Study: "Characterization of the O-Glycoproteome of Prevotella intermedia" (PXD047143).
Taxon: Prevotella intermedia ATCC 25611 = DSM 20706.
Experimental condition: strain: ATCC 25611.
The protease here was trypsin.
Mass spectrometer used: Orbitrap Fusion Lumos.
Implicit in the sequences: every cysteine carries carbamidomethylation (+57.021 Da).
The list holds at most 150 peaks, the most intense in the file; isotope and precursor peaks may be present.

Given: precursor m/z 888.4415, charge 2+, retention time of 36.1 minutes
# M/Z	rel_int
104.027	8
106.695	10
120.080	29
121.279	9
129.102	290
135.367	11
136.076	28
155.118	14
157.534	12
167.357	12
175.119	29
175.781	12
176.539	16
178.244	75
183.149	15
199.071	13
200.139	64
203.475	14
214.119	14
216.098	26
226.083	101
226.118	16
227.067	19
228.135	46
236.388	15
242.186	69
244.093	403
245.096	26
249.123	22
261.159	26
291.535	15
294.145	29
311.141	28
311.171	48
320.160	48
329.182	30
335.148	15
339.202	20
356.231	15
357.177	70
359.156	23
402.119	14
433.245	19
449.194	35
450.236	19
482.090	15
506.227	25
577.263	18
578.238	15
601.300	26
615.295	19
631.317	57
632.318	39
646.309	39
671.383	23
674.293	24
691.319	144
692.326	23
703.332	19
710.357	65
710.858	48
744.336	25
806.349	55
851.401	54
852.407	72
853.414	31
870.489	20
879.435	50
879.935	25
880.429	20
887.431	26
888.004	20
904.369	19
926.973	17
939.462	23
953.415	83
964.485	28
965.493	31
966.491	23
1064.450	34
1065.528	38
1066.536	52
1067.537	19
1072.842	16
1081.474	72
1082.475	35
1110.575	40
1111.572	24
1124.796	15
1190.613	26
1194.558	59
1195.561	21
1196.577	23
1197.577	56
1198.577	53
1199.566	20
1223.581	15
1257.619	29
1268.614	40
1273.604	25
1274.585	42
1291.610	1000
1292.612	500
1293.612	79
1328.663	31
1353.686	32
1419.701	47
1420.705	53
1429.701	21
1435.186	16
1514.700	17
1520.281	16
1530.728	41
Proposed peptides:
1. ENIKPLQFDLENCR | 99%
Mods: only the fixed ones | Elemental formula: C76H122N22O25S | Calculated monoisotopic mass: 1774.8672 Da | Intensity explained: 63% | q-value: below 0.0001 | Precursor neutral mass: 1774.868 Da | Order not fixed by the main ion series: E1-N2
Peak annotations: 1291.610 y10; 1292.612 y10 13C; 244.093 b2; 691.319 y5; 226.083 b2-H2O; 953.415 y7; 1293.612 y10 13C2; 1081.474 y8; 357.177 b3; 242.186 internal IK; 710.357 y11 2+; 200.139 internal NI-CO; 1194.558 y9; 806.349 y6; 1420.705 y11 13C; 879.435 precursor-H2O 2+; 710.858 y11 2+ 13C; 1419.701 y11; 228.135 internal NI; 1274.585 y10-NH3; 646.309 y10 2+; 449.194 y3; 1082.475 y8 13C; 1064.450 y8-NH3; 329.182 a3; 175.119 y1; 120.080 immonium F; 245.096 b2 13C; 601.300 internal PLQFD; 216.098 a2; 1273.604 y10-H2O; 879.935 precursor-H2O 2+ 13C; 674.293 y5-NH3; 692.326 y5 13C; 1195.561 y9 13C; 880.429 precursor-H2O 2+ 13C2; 339.202 internal PLQ; 227.067 b2-NH3; 335.148 y2; 578.238 y4; 356.231 internal NIK
Probable second peptide in the scan: DKDFAMTIGYPGSTNR/2 at m/z 886.92, with 359.156 b3; 506.227 b4; 577.263 b5; 631.317 y6; 851.401 y8; 964.485 y9; 1065.528 y10; 1196.577 y11